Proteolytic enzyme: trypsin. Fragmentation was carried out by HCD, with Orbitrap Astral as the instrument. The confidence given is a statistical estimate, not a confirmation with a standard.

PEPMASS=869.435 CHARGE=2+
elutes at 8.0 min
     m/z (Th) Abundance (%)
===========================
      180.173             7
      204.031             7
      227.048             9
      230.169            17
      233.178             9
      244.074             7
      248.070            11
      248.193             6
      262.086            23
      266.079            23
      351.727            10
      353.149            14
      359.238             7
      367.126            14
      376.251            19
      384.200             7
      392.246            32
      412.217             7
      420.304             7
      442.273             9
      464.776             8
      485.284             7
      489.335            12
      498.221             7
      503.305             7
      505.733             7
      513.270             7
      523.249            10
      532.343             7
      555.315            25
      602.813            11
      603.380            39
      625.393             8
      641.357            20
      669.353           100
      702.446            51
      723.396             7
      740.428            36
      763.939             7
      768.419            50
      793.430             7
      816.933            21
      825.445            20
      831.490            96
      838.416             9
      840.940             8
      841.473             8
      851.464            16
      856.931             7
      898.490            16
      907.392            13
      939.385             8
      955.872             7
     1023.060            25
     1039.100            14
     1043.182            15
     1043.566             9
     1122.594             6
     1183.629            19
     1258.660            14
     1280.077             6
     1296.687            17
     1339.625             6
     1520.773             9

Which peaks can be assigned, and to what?
ion	m/z
y2-H2O	248.070
y2	266.079
y3	367.126
b1	376.251
b2	489.335
b3	603.380
b4	702.446
b5	831.490
y9	907.392
b7	1043.566
b9-H2O	1183.629
b10	1258.660

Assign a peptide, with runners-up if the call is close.
1. (+304.21)-ALNVEPDGTGLTC(+57.02)S 99%